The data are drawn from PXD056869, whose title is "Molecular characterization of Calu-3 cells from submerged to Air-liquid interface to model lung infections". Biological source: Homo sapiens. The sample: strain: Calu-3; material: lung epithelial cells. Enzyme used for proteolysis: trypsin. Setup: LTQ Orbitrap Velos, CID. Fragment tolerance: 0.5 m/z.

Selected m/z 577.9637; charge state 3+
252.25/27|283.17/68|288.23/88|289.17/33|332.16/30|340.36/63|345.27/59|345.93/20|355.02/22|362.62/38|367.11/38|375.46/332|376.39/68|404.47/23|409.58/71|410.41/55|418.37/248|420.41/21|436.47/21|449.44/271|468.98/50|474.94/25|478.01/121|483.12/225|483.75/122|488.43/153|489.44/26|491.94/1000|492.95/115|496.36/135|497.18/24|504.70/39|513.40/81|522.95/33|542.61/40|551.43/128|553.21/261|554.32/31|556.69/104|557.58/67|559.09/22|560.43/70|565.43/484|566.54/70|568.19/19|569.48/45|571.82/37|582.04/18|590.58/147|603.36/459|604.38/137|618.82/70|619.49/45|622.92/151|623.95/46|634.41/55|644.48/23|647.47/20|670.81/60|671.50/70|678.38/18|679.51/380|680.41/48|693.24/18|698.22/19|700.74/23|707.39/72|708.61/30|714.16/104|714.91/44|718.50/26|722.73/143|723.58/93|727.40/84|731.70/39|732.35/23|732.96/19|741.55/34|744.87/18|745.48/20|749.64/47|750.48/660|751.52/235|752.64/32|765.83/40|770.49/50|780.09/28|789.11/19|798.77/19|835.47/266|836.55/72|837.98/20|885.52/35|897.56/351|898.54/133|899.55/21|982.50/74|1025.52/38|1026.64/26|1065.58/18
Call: HNPFGPGQFFDLSIR (high)
PTMs: none
Calculated mass: 1730.8529 Da
Precursor mass error: +9.4 ppm
Bonds covered: 10 of 14
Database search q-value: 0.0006
Precursor neutral mass: 1730.869 Da
Residues the ladder does not order: H1-N2, P3-F4, P6-G7, I14-R15
Ions assigned: 288.23: y2, 375.46: y3, 488.43: y4, 603.36: y5, 750.48: y6, 897.56: y7, 449.44: y7^2+, 1025.52: y8, 513.40: y8^2+, 590.58: y10^2+, 252.25: b2, 496.36: b4, 553.21: b5, 707.39: b7, 835.47: b8, 418.37: b8^2+, 982.50: b9, 491.94: b9^2+, 565.43: b10^2+, 622.92: b11^2+, 679.51: b12^2+, 722.73: b13^2+, 332.16: b3-NH3, 376.39: y3 isotope, 489.44: y4 isotope, 497.18: b4 isotope, 554.32: b5 isotope, 604.38: y5 isotope, 751.52: y6 isotope, 836.55: b8 isotope, 898.54: y7 isotope, 1026.64: y8 isotope